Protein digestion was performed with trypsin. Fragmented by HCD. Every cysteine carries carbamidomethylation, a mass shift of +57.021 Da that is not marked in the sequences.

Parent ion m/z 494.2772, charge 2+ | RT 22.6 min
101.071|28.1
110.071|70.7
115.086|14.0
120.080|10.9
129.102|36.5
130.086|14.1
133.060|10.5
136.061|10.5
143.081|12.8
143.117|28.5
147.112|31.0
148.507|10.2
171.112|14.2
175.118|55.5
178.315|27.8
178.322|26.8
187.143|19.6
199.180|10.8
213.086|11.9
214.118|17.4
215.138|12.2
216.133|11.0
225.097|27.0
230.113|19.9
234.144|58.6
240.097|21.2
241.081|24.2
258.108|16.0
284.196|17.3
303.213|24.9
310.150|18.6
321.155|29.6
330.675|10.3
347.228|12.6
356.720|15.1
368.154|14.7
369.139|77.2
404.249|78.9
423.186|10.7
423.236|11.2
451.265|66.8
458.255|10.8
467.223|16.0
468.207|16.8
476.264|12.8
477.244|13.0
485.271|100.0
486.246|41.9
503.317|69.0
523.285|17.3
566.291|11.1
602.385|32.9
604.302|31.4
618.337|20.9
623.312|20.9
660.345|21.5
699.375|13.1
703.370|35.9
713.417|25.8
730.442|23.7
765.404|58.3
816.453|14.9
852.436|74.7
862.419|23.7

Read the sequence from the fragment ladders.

The precursor at m/z 494.2772, charge 2+, has a neutral mass of 986.540 Da.

y series, C-terminal residue first, counted from water plus a proton (19.018):
y1 147.112: +128.094 = K
y2 234.144: +87.032 = S
y3 347.228: +113.084 = L/I
y4 404.249: +57.021 = G
y5 503.317: +99.068 = V
y6 602.385: +99.068 = V
y7 730.442: +128.057 = Q
From the end of the y ladder to the whole peptide (MH+): 257.11 = a gap (could be A + W, or E + Q, in either order)

Combined: (257.11 Da)QVVGLSK. These steps give only the mass of each gap. L is written for L/I.

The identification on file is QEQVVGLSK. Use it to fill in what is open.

257.11 Da is QE, whose residues add up to 257.101.
Total: 986.540 Da calculated, 986.540 Da from the precursor.

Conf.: 0.99
Identified fragments: 485.27 prec-H2O^2+, 404.25 y4, 369.14 b3-NH3, 503.32 y5, 234.14 y2, 129.10 y1-H2O, 602.39 y6, 147.11 y1, 143.12 GL-CO internal, 101.07 a1, 713.42 y7-NH3, 241.08 b2-NH3, 730.44 y7, 240.10 b2-H2O, 623.31 b6-H2O, 230.11 a2, 468.21 b4-NH3, 467.22 b4-H2O, 258.11 b2, 356.72 y7-H2O^2+, 368.15 b3-H2O, 171.11 GL internal, 130.09 y1-NH3, 347.23 y3, 566.29 b5-H2O, 216.13 y2-H2O